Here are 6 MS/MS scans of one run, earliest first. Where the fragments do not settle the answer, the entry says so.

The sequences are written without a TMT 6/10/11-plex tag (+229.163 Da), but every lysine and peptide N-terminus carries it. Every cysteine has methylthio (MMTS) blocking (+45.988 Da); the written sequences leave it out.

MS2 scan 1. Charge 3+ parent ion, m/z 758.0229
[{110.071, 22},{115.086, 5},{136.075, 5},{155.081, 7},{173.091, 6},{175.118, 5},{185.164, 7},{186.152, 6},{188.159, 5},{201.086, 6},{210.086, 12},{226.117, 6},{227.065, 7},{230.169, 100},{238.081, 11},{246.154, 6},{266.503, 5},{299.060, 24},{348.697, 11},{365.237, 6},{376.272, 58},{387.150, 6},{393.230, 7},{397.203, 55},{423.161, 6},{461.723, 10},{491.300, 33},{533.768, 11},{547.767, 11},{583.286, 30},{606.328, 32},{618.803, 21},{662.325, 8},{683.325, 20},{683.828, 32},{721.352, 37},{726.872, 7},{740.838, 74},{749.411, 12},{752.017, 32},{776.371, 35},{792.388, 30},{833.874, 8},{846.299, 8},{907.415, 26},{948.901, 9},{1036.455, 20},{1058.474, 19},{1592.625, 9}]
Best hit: YREDEATAAEDADDDK [near certain, 99%]
Modified residues: only the fixed ones; Calculated monoisotopic mass: 2271.0545 Da; Intensity explained: 74%; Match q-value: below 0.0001; Organism: Rattus norvegicus
Annotated peaks: 136.075 -> immonium Y, 155.081 -> internal AT-H2O, 173.091 -> internal AT, 201.086 -> internal EA, 230.169 -> whole tag, 246.154 -> y2^2+, 365.237 -> a1, 376.272 -> y1, 387.150 -> internal AAED, 393.230 -> b1, 397.203 -> b4^2+, 461.723 -> b5^2+, 491.300 -> y2, 547.767 -> b7^2+, 583.286 -> b8^2+, 606.328 -> y3, 618.803 -> b9^2+, 683.325 -> b10^2+, 683.828 -> b10^2+ 13C, 721.352 -> y4, 740.838 -> b11^2+, 752.017 -> precursor-H2O^3+, 792.388 -> y5, 833.874 -> b13^2+, 907.415 -> y6, 948.901 -> b15^2+, 1036.455 -> y7

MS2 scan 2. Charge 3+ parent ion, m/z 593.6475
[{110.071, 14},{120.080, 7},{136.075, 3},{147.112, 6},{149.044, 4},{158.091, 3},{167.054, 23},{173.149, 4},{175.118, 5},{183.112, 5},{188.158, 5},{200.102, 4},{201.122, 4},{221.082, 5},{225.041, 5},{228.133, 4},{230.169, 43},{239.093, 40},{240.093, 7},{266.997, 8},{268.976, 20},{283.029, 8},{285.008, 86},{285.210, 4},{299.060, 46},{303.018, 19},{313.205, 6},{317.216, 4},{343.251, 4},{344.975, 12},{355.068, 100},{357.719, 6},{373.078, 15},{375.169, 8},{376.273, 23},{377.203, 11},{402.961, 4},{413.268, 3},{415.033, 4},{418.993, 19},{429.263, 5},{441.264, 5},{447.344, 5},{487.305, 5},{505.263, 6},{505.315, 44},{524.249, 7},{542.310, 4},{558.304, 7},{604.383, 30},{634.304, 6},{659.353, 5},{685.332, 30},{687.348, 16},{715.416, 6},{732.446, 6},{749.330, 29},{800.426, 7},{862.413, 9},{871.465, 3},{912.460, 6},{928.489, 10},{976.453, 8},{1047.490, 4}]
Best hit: M(+15.99)QEDLNAQVEK [near certain, 99%]
Modified residues: oxidation on M1; Calculated monoisotopic mass: 1777.9286 Da; Intensity explained: 32%; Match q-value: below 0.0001
Annotated peaks: 230.169 -> whole tag, 357.719 -> y4-H2O^2+, 376.273 -> y1, 377.203 -> b1, 441.264 -> b2-CH4SO, 487.305 -> y2-H2O, 505.263 -> b2, 505.315 -> y2, 604.383 -> y3, 634.304 -> b3, 685.332 -> b4-CH4SO, 715.416 -> y4-NH3, 732.446 -> y4, 749.330 -> b4, 862.413 -> b5, 912.460 -> b6-CH4SO, 976.453 -> b6, 1047.490 -> b7

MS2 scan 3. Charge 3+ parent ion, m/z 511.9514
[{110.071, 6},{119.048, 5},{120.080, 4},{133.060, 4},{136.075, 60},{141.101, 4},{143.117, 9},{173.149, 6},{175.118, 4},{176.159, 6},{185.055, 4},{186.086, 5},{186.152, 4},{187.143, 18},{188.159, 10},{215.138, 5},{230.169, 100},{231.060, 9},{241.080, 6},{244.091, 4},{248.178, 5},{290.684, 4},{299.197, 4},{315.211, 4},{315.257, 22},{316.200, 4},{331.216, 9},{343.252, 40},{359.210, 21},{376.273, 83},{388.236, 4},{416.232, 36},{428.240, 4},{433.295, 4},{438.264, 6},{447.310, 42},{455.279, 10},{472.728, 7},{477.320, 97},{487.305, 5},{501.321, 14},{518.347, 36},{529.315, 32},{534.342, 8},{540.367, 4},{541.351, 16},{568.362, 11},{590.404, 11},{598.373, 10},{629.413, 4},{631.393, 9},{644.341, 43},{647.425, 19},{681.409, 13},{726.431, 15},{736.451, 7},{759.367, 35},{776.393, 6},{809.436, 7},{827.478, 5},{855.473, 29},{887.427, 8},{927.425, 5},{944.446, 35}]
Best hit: EGLDDQGLTK [near certain, 99%]
Modified residues: only the fixed ones; Calculated monoisotopic mass: 1532.8452 Da; Intensity explained: 56%; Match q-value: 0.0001
Annotated peaks: 186.086 -> internal QG, 187.143 -> internal LT-CO, 215.138 -> internal LT, 230.169 -> whole tag, 231.060 -> internal DD, 244.091 -> internal DQ, 315.211 -> y4-H2O^2+, 331.216 -> a1, 359.210 -> b1, 376.273 -> y1, 388.236 -> a2, 416.232 -> b2, 477.320 -> y2, 501.321 -> a3, 529.315 -> b3, 590.404 -> y3, 629.413 -> y4-H2O, 644.341 -> b4, 647.425 -> y4, 759.367 -> b5, 887.427 -> b6, 927.425 -> b7-NH3, 944.446 -> b7
Probable co-eluting peptide: IPTGQEYAAK, 3+, precursor 512.63. Ions: 447.310 -> y2, 518.347 -> y3, 541.351 -> b3, 598.373 -> b4, 681.409 -> y4, 726.431 -> b5, 855.473 -> b6

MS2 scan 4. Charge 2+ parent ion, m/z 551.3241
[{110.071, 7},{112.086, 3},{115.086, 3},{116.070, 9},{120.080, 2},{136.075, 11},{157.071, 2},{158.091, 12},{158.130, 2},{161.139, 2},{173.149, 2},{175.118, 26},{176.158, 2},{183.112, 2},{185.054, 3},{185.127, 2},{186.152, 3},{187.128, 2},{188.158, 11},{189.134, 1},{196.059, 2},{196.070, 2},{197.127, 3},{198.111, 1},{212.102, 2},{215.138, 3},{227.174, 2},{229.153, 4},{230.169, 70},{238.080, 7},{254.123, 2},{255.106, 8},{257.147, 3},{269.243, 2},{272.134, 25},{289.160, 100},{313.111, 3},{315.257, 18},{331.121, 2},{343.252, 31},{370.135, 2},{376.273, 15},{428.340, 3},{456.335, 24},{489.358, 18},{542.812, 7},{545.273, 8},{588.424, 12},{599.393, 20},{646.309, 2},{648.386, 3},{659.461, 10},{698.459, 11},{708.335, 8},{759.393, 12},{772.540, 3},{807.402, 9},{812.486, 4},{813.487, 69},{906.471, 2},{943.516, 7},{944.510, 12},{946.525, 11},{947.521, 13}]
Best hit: LLDELNR [toss-up, 55%]; or ILVQEDR [long shot, 10%]; or another sequence or form [long shot, 35%]
Annotated peaks (best match): 112.086 -> immonium R-NH3, 158.091 -> y1-NH3, 175.118 -> y1, 230.169 -> whole tag, 272.134 -> y2-NH3, 289.160 -> y2, 315.257 -> a1, 343.252 -> b1, 428.340 -> a2, 456.335 -> b2, 542.812 -> precursor-NH3^2+, 646.309 -> y5, 759.393 -> y6, 813.487 -> b5

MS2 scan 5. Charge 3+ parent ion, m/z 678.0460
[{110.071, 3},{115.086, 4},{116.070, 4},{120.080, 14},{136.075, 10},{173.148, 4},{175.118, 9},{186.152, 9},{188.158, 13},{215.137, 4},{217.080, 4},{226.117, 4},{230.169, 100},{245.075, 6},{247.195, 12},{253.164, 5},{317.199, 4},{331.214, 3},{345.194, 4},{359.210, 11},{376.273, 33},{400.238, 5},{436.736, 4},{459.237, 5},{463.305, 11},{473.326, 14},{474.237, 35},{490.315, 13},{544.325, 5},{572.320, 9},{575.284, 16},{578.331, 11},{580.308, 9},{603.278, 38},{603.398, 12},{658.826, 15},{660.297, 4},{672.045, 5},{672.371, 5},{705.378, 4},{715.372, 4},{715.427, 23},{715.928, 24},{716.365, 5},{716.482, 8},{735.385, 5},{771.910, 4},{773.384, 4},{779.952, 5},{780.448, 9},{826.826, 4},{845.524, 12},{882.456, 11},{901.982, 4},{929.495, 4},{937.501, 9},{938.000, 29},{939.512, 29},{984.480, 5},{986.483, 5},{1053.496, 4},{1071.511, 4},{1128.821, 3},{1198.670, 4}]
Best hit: EDEIRESVEIINK [near certain, 99%]
Modified residues: only the fixed ones; Calculated monoisotopic mass: 2031.1254 Da; Intensity explained: 58%; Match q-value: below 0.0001
Annotated peaks: 230.169 -> whole tag, 331.214 -> a1, 359.210 -> b1, 376.273 -> y1, 436.736 -> b5^2+, 474.237 -> b2, 490.315 -> y2, 572.320 -> y8-NH3^2+, 575.284 -> a3, 603.278 -> b3, 603.398 -> y3, 658.826 -> b9^2+, 672.045 -> precursor-H2O^3+, 672.371 -> precursor-NH3^3+, 715.372 -> b10^2+, 715.427 -> y10^2+, 715.928 -> y10^2+ 13C, 716.365 -> b4, 716.482 -> y4, 771.910 -> b11^2+, 779.952 -> y11^2+, 780.448 -> y11^2+ 13C, 845.524 -> y5, 984.480 -> b6-NH3, 1071.511 -> b7-NH3

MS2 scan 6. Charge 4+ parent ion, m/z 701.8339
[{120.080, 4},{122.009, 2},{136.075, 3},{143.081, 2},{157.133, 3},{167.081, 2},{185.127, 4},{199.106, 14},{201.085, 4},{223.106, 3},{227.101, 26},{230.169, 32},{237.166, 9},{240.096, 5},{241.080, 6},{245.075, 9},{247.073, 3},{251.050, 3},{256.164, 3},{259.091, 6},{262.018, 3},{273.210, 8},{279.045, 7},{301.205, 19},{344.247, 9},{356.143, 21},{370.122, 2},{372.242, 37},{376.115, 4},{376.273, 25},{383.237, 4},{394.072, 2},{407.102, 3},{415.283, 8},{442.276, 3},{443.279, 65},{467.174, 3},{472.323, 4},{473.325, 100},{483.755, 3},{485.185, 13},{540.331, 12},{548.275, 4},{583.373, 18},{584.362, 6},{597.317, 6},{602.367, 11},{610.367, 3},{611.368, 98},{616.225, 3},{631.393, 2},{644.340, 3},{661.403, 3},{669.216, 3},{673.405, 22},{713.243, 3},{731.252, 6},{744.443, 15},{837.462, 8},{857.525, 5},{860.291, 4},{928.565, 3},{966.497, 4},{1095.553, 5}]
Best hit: AAAPAPEEEMDECEQALAAEPK [near certain, 99%]
Modified residues: only the fixed ones; Calculated monoisotopic mass: 2803.3120 Da; Intensity explained: 90%; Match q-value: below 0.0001
Annotated peaks: 143.081 -> internal AA, 157.133 -> internal AL-CO, 185.127 -> internal AL, 199.106 -> internal PE-CO, 201.085 -> internal AE, 227.101 -> internal PE, 230.169 -> whole tag, 237.166 -> y2^2+, 241.080 -> internal EE-H2O, 245.075 -> internal DE, 247.073 -> internal MD, 251.050 -> internal EC-CO, 256.164 -> internal ALA, 259.091 -> internal EE, 273.210 -> a1, 279.045 -> internal EC, 301.205 -> b1, 344.247 -> a2, 356.143 -> internal PEE, 372.242 -> b2, 376.115 -> internal EMD, 376.273 -> y1, 394.072 -> internal DEC, 407.102 -> internal CEQ, 415.283 -> a3, 443.279 -> b3, 473.325 -> y2, 485.185 -> internal PEEE, 540.331 -> b4, 583.373 -> a5, 584.362 -> y3-H2O, 602.367 -> y3, 611.368 -> b5, 616.225 -> internal PEEEM, 673.405 -> y4, 731.252 -> internal PEEEMD, 744.443 -> y5, 837.462 -> b7, 857.525 -> y6, 928.565 -> y7, 966.497 -> b8, 1095.553 -> b9

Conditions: Organisms in this study: Mus musculus and Rattus norvegicus. The study asks how soluble guanylyl cyclase (GC1) alpha subunit transfers nitrosothiols to other proteins (transnitrosation) under oxidative stress, including to oxidized thioredoxin 1 and RhoA. Cysteine S-nitrosation targets were identified by TMT-labelled quantitative proteomics with biotin-switch enrichment of modified peptides. Protein cleavage by trypsin. Instrument | Q Exactive HF.